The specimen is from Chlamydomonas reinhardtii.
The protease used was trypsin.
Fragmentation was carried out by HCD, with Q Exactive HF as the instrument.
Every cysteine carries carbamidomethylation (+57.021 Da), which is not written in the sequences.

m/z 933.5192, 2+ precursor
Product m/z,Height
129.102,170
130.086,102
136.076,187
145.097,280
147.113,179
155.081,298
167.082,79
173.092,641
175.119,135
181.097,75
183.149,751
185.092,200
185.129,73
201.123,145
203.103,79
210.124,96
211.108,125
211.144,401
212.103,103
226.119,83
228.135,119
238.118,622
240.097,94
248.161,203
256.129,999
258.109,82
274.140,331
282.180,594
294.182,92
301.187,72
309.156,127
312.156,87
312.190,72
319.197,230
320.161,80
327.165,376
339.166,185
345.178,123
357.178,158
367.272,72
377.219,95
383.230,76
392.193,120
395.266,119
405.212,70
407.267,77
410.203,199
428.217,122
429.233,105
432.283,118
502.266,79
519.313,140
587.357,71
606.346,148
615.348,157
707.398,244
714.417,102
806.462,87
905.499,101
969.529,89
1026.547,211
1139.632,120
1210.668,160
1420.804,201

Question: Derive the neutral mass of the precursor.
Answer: With 1.00728 as the proton mass, (m/z − 1.00728) × 2 = 1865.024 Da.

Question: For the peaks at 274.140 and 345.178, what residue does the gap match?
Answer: A residue mass of 71.037, that of alanine (A), matches the observed gap of 71.038.

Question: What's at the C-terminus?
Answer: Residue: lysine (K).

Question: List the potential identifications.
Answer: ATTATPIALGYVTSSIATK
Certainty: 99%

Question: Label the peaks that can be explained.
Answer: y1 at 147.113, y2 at 248.161, y3 at 319.197, y4 at 432.283, y5 at 519.313, y6 at 606.346, y7 at 707.398, y8 at 806.462, y9 at 969.529, y10 at 1026.547, y11 at 1139.632, y12 at 1210.668, y14 at 1420.804, b2 at 173.092, b3 at 274.140, b4 at 345.178, y1-H2O at 129.102, y1-NH3 at 130.086, y3-H2O at 301.187, b2-H2O at 155.081, b3-H2O at 256.129, b4-H2O at 327.165, b5-H2O at 428.217, a2 at 145.097, internal PI-CO at 183.149, internal TT-H2O at 185.092, internal IA at 185.129, internal VT at 201.123, internal TT at 203.103, internal PI at 211.144, internal PIA at 282.180, internal TPI-H2O at 294.182, internal TPI at 312.190, internal GYV at 320.161, internal ATPI at 383.230, internal PIAL at 395.266, internal ALGY at 405.212, internal PIALGY at 615.348, Y immonium at 136.076

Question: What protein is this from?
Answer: Uncharacterized protein (CHLRE_09g392867v5, A0A2K3DCH9), residues 1467 to 1485; the same sequence is also encoded elsewhere (other genes: 1).

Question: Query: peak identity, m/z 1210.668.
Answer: m/z 1210.668 is identified as y12, representing the last 12 residues (ALGYVTSSIATK), charge 1+.

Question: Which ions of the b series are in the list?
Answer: b2, b3 and b4.

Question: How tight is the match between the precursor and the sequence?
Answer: Calculated m/z 933.5146 implies an error of +5.0 ppm.